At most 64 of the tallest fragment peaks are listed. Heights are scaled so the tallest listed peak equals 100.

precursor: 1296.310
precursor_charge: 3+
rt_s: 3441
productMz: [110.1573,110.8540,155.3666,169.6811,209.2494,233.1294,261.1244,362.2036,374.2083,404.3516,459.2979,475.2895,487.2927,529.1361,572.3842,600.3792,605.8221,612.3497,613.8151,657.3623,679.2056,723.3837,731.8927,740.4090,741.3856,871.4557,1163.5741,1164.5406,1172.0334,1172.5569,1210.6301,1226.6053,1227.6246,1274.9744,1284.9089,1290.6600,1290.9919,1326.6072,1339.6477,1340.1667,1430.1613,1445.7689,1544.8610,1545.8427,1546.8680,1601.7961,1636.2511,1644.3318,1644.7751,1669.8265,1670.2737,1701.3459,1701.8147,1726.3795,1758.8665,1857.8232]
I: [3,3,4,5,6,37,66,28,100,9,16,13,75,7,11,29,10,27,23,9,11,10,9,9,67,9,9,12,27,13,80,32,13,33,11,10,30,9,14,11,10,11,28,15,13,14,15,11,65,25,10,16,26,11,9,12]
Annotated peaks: a2 233.1294; b2 261.1244; y4 362.2036; b3 374.2083; a4 459.2979; y5 475.2895; b4 487.2927; a5 572.3842; b5 600.3792; y11^2 605.8221; y6 612.3497; y7 740.4090; y8 871.4557; y22^2 1172.0334; y11 1210.6301; precursor-CH4SO^3 1274.9744; b13 1544.8610
Peptide: PYLLISTQIRMEVGPTM[Oxidation]VGDEQSDPELMQHLGASK, 0.85
Modified residues: oxidation on M17
Protein: GTP cyclohydrolase 1 feedback regulatory protein (GCHFR, P30047)
Protein positions: 2-36
Taxon: Homo sapiens
Precursor neutral mass: 3885.908 Da
Order not fixed by the main ion series: P1-Y2, S6-V13, G14-D24, P25-L27, G32-K35

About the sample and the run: The sample is from Homo sapiens. The proteins had been digested by trypsin. The method of fragmentation was HCD.